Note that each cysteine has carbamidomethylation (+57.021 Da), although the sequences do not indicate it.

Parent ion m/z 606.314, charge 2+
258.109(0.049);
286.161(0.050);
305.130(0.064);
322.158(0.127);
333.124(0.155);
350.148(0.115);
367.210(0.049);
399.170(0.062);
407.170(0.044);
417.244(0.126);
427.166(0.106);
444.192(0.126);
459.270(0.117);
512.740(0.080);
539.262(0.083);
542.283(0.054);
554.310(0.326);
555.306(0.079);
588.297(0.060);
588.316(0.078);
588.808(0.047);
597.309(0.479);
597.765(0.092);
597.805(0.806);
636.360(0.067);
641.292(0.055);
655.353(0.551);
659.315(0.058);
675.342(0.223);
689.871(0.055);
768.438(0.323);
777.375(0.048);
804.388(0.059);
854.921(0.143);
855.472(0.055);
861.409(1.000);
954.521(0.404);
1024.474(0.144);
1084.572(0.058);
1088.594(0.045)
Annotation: [(417.244, "y3+"), (554.310, "y4+"), (655.353, "y5+"), (768.438, "y6+"), (954.521, "y7+"), (542.283, "y8++"), (258.109, "b2+"), (444.192, "b3+"), (427.166, "b3-NH3+"), (539.262, "b4-H2O+"), (641.292, "b5-NH3+"), (777.375, "b6-H2O+"), (597.309, "precursor-H2O++"), (597.805, "precursor-NH3++")]
Interpretation: QEWLTHLER
P(correct): 99%
Modifications: none | Molecular formula: C54H82N16O16 | Theoretical neutral mass: 1210.6095 Da | Intensity explained: 53% | Bonds covered: 6 of 8 | Residues whose order the peaks leave open: L7-R9

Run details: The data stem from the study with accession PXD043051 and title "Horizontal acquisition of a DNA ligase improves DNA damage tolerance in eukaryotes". Species of origin: Adineta vaga. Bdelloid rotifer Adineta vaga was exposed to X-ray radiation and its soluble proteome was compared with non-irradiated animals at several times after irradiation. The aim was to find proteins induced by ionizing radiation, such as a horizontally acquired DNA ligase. The proteins were cleaved with trypsin. Instrument of acquisition: timsTOF Pro.